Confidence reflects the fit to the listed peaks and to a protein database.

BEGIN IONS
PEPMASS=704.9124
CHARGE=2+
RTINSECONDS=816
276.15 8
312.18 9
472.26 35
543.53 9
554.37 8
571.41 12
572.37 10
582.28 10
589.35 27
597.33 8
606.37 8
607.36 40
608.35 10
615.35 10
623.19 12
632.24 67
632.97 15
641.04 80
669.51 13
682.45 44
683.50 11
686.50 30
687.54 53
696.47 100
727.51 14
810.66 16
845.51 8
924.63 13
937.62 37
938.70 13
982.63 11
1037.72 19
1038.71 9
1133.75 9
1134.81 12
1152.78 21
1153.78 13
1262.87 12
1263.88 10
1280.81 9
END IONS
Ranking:
  KQDLNKPLPVEK: 0.99
PTMs: none | Formula: C63H109N17O19 | Protein: ATP synthase subunit alpha (atpA, P37808) | Neutral mass: 1407.810 Da | Stretches of unproven order: P7-L8, P9-V10
Fragment assignments:
641.04: y11^2
632.24: b11^2 or y11-H2O^2
682.45: y6
937.62: b8
472.26: y4
1152.78: y10
1037.72: y9
810.66: y7
727.51: b6
1153.78: y10+i
924.63: y8
938.70: b8+i
571.41: a5
1134.81: y10-H2O
1262.87: b11
683.50: y6+i
1263.88: b11+i
582.28: b5-NH3
1133.75: b10
1038.71: y9+i
1280.81: y11
276.15: y2

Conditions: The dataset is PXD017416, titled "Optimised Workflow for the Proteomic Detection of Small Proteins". The sample originates from Bacillus subtilis subsp. subtilis str. 168. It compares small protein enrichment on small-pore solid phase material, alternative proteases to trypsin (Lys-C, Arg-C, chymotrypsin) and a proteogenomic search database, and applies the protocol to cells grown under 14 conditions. Sample conditions: strain: 168 trp+; material: cells (intracellular proteins); extract: Lys-C digest; method: LTQ Orbitrap Elite, CID. The protease here was trypsin. The fragmentation method was CID. Expect fragment mass errors of up to 0.5 m/z.